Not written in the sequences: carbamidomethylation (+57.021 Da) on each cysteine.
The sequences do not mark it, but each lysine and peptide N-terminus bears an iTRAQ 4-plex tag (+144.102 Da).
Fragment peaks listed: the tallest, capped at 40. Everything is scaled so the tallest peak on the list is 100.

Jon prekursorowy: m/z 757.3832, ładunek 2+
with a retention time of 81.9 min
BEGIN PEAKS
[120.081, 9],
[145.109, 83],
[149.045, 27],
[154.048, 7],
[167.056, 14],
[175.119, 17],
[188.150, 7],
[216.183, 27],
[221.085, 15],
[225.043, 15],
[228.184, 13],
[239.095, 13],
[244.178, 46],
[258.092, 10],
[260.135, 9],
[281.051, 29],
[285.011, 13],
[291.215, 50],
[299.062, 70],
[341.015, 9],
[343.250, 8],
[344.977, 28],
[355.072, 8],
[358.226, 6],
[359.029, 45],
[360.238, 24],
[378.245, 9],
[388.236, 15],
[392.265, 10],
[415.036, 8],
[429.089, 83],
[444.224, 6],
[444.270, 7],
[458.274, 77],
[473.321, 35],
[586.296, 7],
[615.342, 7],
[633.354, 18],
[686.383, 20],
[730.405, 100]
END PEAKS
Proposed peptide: VVDLDPCLS[Phospho]K - 99%
Formula: C57[13C]6H109N14[15N]2O22PS | Calculated mass: 1512.7503 Da | Organism: Homo sapiens | Measured neutral mass: 1512.752 Da
Interpreted peaks: 145.109 (whole tag); 216.183 (a1); 244.178 (b1); 258.092 (int PC); 291.215 (y1); 343.250 (b2); 360.238 (y2-H3PO4); 458.274 (b3); 473.321 (y3-H3PO4); 633.354 (y4-H3PO4); 686.383 (b5); 730.405 (y5-H3PO4)

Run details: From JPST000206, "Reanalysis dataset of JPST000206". Material from Homo sapiens was analysed. The sample: strain: HCT116; material: cells; extract: IMAC phosphopeptide enrichment; itraq mix: metastatic clone (116, 117) and non-metastatic parent clone (114, 115). Proteins were proteolysed with trypsin. The mass spectrometer was LTQ Orbitrap Velos.